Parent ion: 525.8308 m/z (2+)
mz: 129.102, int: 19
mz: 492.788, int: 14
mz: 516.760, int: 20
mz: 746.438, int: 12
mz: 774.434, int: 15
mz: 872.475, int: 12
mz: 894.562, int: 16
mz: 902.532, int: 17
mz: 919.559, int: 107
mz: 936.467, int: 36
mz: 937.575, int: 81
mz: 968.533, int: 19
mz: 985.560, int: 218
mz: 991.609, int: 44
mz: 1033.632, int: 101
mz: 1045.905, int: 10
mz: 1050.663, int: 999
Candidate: RPRPVNAKL
How sure: 0.90
Other possibilities: none close
Modified residues: none
Chemical formula: C46H83N17O11
Calculated mass: 1049.6458 Da
Precursor mass error: +1.2 ppm
Cleavages seen: 2 of 8
Protein match: Phospholipid-transporting ATPase ABCA1 (ABCA1, O95477)
Position in protein: 1877-1885
Residues the ladder does not order: P2-K8
Fragment assignments:
b7-NH3 774.43
y8 894.56
b8-NH3 902.53
b8 919.56

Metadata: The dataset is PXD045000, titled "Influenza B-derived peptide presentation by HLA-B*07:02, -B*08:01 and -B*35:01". The specimen is from Homo sapiens. Experimental condition: strain: C1R.B*07:02; material: B-lymphoblastoid cells; genotype: transfected with HLA-B*07:02; treatment: uninfected; extract: HLA class I peptides immunopurified with W6/32 antibody; fraction: pool 3. The peptides were analyzed without enzymatic digestion. Tandem mass spectra were obtained on Q Exactive.